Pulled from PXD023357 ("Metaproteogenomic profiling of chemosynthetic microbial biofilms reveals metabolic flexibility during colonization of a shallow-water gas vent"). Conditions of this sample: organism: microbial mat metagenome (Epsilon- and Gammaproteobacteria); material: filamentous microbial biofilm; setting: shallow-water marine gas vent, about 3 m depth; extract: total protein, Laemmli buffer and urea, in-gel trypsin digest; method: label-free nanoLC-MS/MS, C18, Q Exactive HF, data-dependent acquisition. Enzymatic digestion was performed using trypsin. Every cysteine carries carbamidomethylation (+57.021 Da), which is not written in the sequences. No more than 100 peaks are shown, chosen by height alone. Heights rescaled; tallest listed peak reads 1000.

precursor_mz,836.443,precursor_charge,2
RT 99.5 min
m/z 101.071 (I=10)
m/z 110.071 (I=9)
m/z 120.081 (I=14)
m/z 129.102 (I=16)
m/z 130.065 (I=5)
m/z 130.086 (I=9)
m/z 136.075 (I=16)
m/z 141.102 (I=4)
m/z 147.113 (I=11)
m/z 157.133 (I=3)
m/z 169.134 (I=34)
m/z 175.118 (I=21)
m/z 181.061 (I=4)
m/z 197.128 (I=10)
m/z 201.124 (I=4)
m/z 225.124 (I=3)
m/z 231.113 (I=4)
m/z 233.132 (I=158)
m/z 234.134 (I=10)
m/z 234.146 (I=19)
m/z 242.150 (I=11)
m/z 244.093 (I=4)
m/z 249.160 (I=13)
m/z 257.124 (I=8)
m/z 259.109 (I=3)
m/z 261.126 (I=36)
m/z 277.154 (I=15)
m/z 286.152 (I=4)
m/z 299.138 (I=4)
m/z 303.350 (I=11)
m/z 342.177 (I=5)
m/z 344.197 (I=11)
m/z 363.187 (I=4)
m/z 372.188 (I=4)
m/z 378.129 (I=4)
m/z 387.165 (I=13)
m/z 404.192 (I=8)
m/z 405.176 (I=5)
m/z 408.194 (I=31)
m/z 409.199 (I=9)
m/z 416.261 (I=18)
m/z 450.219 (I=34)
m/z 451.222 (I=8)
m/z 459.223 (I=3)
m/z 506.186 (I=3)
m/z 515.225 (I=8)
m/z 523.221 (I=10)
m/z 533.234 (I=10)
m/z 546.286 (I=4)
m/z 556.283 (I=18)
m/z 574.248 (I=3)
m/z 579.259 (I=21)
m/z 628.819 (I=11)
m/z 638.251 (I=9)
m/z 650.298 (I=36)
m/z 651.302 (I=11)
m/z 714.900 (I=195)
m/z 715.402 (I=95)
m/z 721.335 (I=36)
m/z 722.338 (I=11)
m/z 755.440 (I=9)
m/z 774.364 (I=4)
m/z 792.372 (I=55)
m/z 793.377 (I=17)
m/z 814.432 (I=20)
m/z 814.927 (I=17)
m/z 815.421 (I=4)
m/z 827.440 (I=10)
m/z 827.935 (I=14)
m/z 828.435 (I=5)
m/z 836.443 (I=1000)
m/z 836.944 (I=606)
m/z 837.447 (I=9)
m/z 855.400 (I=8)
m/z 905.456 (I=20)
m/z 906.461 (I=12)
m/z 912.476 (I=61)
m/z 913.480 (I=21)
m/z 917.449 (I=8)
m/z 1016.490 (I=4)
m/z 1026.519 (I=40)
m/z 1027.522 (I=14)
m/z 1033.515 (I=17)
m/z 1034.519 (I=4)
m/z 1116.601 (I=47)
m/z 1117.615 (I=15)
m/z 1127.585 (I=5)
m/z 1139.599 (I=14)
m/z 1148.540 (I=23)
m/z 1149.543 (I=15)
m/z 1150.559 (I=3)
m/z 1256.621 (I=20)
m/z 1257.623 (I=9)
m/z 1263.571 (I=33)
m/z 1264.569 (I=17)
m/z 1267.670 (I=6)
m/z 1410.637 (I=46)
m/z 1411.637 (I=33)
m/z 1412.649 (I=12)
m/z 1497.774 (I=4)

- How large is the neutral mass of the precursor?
  The value is 1670.871 Da, the product of (m/z − 1.00728) and 2.

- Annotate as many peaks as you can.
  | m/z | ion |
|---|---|
| 175.118 | y1 +R |
| 416.261 | y4 +LAG |
| 755.440 | y7 +PLE |
| 1116.601 | y10 +PYT |
| 714.900 | y13^2 +GVR |
| 244.093 | b3 +AGD |
| 556.283 | b6 +GVR |
| 917.449 | b9 +PYT |
| 459.223 | b9^2 |
| 1127.585 | b11 +PL |
| 1256.621 | b12 +E |
| 628.819 | b12^2 |
| 1497.774 | b15 +LAG |
| 286.152 | y3-NH3 |
| 450.219 | b9-H2O^2 |
| 101.071 | a2 |
| 827.440 | p-H2O^2 |
| 827.935 | p-NH3^2 |
| 836.443 | p^2 |
| 242.150 | LAG internal |
| 136.075 | imm(Y) |
| 715.402 | y13^2 isotope |
| 828.435 | p-NH3^2 isotope |
| 836.944 | p^2 isotope |
| 837.447 | p^2 2nd isotope |
| 1257.623 | b12 isotope |

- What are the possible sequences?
  - AGDGVRPYTPLELAGR (near certain, 99%)
Likely also present: M[Oxidation]IFDDQLAAAESESK, 2+, precursor 835.88. Ions: y1 147.113, y2 234.146, b2 261.126, y3 363.187, b3 408.194, b4 523.221, y5 579.259, b5 638.251, y6 650.298, y7 721.335, y8 792.372, y9 905.456, y10 1033.515, y11 1148.540, y12 1263.571, y13 1410.637